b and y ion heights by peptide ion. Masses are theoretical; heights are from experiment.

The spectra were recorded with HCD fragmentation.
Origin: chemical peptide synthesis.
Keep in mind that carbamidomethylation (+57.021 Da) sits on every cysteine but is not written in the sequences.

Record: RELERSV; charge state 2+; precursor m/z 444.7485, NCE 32
mz:118.086 int:260 y1; mz:205.118 int:470 y2; mz:286.151 int:260 b2; mz:342.693 int:919 b5++; mz:361.219 int:450 y3; mz:386.209 int:290 b6++;
mz:399.235 int:440 b3; mz:490.262 int:170 y4; mz:528.278 int:999 b4; mz:603.346 int:599 y5; mz:732.389 int:739 y6

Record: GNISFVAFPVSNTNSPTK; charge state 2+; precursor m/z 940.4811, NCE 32
mz:172.072 int:140 b2; mz:285.156 int:90 b3; mz:345.213 int:100 y3; mz:372.188 int:60 b4; mz:432.245 int:70 y4; mz:474.243 int:40 y9++;
mz:519.256 int:50 b5; mz:522.770 int:20 y10++; mz:546.288 int:60 y5; mz:618.325 int:70 b6; mz:647.336 int:80 y6; mz:689.362 int:70 b7;
mz:761.379 int:80 y7; mz:836.430 int:50 b8; mz:848.411 int:160 y8; mz:947.479 int:40 y9; mz:1044.532 int:999 y10; mz:1191.600 int:310 y11;
mz:1262.638 int:340 y12; mz:1361.706 int:120 y13; mz:1508.774 int:30 y14

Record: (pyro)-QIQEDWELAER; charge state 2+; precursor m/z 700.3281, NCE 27
mz:225.123 int:140 b2; mz:304.162 int:310 y2; mz:353.182 int:999 b3; mz:375.199 int:569 y3; mz:482.225 int:160 b4; mz:488.283 int:599 y4;
mz:588.270 int:70 y9++; mz:597.251 int:330 b5; mz:617.325 int:559 y5; mz:783.331 int:190 b6; mz:803.405 int:480 y6; mz:912.373 int:70 b7;
mz:918.432 int:509 y7; mz:1047.474 int:450 y8; mz:1175.533 int:40 y9

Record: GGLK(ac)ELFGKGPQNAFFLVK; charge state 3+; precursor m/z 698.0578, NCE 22
mz:147.113 int:30 y1; mz:228.134 int:50 b3; mz:398.240 int:210 b4; mz:515.290 int:10 b10++; mz:527.282 int:130 b5; mz:532.300 int:110 y9++;
mz:560.811 int:70 y10++; mz:624.859 int:70 y11++; mz:627.846 int:50 b12++; mz:640.366 int:130 b6; mz:653.369 int:450 y12++; mz:684.867 int:30 b13++;
mz:720.386 int:50 b14++; mz:724.439 int:10 y6; mz:726.904 int:539 y13++; mz:783.446 int:509 y14++; mz:787.435 int:110 b7; mz:793.920 int:10 b15++;
mz:838.482 int:60 y7; mz:844.456 int:30 b8; mz:847.967 int:999 y15++; mz:867.454 int:10 b16++; mz:923.996 int:30 b17++; mz:933.020 int:270 y16++;
mz:972.551 int:10 b9; mz:973.530 int:40 b18++; mz:989.562 int:10 y17++; mz:1029.573 int:40 b10; mz:1063.594 int:20 y9; mz:1120.615 int:40 y10

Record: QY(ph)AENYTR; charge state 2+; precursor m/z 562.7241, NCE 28
mz:175.119 int:360 y1; mz:276.167 int:609 y2; mz:372.096 int:200 b2; mz:377.180 int:80 y6++; mz:439.230 int:669 y3; mz:443.133 int:40 b3;
mz:553.273 int:879 y4; mz:682.315 int:569 y5; mz:753.353 int:999 y6; mz:996.382 int:250 y7

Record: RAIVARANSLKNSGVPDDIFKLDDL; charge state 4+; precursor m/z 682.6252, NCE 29
mz:132.102 int:147 y1; mz:247.129 int:29 y2; mz:362.156 int:29 y3; mz:432.262 int:44 b12+++; mz:461.272 int:44 b13+++; mz:470.278 int:29 b9++;
mz:475.240 int:15 y4; mz:480.279 int:59 b14+++; mz:513.302 int:191 b15+++; mz:526.820 int:147 b10++; mz:545.653 int:59 b16+++; mz:583.995 int:29 b17+++;
mz:590.867 int:191 b11++; mz:595.801 int:632 y10++; mz:603.335 int:103 y5; mz:622.338 int:118 b18+++; mz:647.889 int:88 b12++; mz:673.846 int:59 y12++;
mz:691.405 int:29 b13++; mz:719.916 int:220 b14++; mz:750.403 int:191 y6; mz:769.450 int:999 b15++; mz:863.487 int:59 y7; mz:875.490 int:44 b17++;
mz:933.003 int:44 b18++; mz:978.514 int:88 y8; mz:1093.541 int:59 y9; mz:1190.594 int:338 y10

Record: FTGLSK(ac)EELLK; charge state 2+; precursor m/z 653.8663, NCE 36
mz:147.113 int:270 y1; mz:249.123 int:350 b2; mz:260.197 int:220 y2; mz:306.145 int:200 b3; mz:373.281 int:220 y3; mz:401.239 int:40 y6++;
mz:419.229 int:20 b4; mz:444.755 int:90 y7++; mz:501.298 int:40 y8++; mz:502.324 int:260 y4; mz:524.271 int:20 b9++; mz:580.332 int:20 y10++;
mz:631.366 int:340 y5; mz:801.472 int:280 y6; mz:888.504 int:999 y7; mz:1001.588 int:140 y8; mz:1058.609 int:699 y9; mz:1159.657 int:150 y10

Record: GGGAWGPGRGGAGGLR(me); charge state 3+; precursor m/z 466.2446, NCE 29
mz:115.050 int:20 b2; mz:172.072 int:120 b3; mz:189.135 int:30 y1; mz:243.109 int:70 b4; mz:407.736 int:10 y9++; mz:429.188 int:40 b5;
mz:456.262 int:300 y10++; mz:484.773 int:999 y11++; mz:486.210 int:10 b6; mz:577.812 int:779 y12++; mz:601.342 int:30 y7; mz:613.331 int:60 y13++;
mz:641.842 int:70 y14++

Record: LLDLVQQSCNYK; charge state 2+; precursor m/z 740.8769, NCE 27
mz:147.113 int:70 y1; mz:227.175 int:300 b2; mz:310.176 int:90 y2; mz:342.202 int:999 b3; mz:424.219 int:90 y3; mz:455.286 int:340 b4;
mz:464.203 int:30 y7++; mz:513.737 int:40 y8++; mz:554.355 int:200 b5; mz:584.250 int:150 y4; mz:627.793 int:20 y10++; mz:671.282 int:420 y5;
mz:682.413 int:50 b6; mz:684.335 int:30 y11++; mz:799.340 int:430 y6; mz:810.472 int:40 b7; mz:897.504 int:20 b8; mz:927.399 int:989 y7;
mz:1026.467 int:589 y8; mz:1139.551 int:180 y9; mz:1254.578 int:490 y10; mz:1334.641 int:20 b11; mz:1367.662 int:30 y11

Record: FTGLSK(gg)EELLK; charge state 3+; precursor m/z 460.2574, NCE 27
mz:147.113 int:579 y1; mz:249.123 int:539 b2; mz:260.197 int:350 y2; mz:306.145 int:70 b3; mz:373.281 int:230 y3; mz:419.229 int:70 b4;
mz:437.256 int:160 y6++; mz:480.772 int:759 y7++; mz:502.324 int:350 y4; mz:503.746 int:20 b8++; mz:506.261 int:40 b5; mz:537.314 int:679 y8++;
mz:565.824 int:849 y9++; mz:616.348 int:999 y10++; mz:631.366 int:689 y5; mz:748.399 int:30 b6; mz:873.504 int:160 y6; mz:960.536 int:549 y7;
mz:1006.484 int:50 b8; mz:1073.620 int:20 y8; mz:1119.568 int:70 b9